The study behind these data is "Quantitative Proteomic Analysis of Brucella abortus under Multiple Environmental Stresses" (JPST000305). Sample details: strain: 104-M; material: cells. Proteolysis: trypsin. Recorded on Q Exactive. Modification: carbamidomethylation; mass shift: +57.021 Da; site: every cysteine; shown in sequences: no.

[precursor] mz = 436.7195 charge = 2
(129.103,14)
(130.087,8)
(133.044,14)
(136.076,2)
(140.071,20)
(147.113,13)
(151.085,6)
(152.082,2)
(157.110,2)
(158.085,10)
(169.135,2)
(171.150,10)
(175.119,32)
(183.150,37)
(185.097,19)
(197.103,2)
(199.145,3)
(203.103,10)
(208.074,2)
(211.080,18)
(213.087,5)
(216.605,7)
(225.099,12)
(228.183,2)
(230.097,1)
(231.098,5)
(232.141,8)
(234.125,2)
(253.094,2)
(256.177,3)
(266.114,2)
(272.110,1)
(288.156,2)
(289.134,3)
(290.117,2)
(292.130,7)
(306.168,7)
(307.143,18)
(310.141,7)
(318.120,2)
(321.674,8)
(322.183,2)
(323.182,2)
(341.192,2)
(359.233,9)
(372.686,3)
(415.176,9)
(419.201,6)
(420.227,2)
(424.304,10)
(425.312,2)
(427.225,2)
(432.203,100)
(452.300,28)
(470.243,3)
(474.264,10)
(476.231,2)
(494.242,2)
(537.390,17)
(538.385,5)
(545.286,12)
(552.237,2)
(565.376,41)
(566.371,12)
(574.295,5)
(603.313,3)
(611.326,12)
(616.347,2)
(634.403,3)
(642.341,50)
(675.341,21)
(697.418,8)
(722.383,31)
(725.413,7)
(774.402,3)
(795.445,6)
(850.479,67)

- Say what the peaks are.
  y1 +R 175.119
y3 +PC 432.203
y4 +L 545.286
y5 +P 642.341
y5++ 321.674
b2 +ET 231.098
y1-H2O 157.110
y2-NH3 318.120
y3-NH3 415.176
b2-H2O 213.087
b3-H2O 310.141
a2 203.103
imm(C(cam)) 133.044

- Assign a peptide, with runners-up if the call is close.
  ETPLPCR (90%)
Probable co-eluting peptide: RVPVLCK/2 at m/z 436.26, with y1 147.113, b2 256.177, y2 307.143, y3 420.227, b4 452.300, y5 616.347, b6 725.413